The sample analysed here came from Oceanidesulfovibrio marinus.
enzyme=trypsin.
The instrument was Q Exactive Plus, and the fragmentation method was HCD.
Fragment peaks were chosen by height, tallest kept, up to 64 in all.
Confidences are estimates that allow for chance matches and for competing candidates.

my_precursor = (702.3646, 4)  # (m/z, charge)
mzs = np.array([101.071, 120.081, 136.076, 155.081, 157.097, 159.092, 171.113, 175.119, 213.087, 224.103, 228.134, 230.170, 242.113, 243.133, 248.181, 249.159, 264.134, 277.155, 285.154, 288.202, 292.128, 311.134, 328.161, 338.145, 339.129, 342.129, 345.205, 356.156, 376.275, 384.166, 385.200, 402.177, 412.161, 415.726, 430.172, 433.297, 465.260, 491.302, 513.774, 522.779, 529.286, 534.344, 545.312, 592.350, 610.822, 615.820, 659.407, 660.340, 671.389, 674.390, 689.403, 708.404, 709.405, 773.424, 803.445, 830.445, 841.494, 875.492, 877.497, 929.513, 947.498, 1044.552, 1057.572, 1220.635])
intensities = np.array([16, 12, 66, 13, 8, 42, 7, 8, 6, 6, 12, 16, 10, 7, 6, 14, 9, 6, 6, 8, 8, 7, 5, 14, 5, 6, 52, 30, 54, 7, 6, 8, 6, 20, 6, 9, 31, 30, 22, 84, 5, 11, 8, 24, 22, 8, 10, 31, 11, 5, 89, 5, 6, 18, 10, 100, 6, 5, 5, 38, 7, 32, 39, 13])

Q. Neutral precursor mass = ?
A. That works out to 2805.429 Da: (m/z − 1.00728) × 4.

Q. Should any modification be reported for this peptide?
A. Yes - a TMT 6/10/11-plex tag on the N-terminus and a TMT 6/10/11-plex tag on K22.

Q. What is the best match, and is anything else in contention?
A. [TMT6plex]-SLDDLGVQYIEGGWPGSNPTDK[TMT6plex] [0.99]

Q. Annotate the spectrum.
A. y1 at 376.275; y2 at 491.302; y3 at 592.350; y4 at 689.403; y4++ at 345.205; y5 at 803.445; y7 at 947.498; y8 at 1044.552; y8++ at 522.779; y9++ at 615.820; b3 at 545.312; b4 at 660.340; b5 at 773.424; b6 at 830.445; b7 at 929.513; b8 at 1057.572; b9 at 1220.635; y4-H2O at 671.389; y8-H2O++ at 513.774; internal PG at 155.081; internal GV at 157.097; internal LG at 171.113; internal PGS-H2O at 224.103; internal VQ at 228.134; internal PGS at 242.113; internal IE at 243.133; internal YI-CO at 249.159; internal QY-CO at 264.134; internal YI at 277.155; internal GVQ at 285.154; internal QY at 292.128; internal PGSN at 356.156; internal EGGW at 430.172; immonium Q at 101.071; immonium Y at 136.076; immonium W at 159.092; intact tag at 230.170

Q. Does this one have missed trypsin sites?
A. Missed cleavages: none.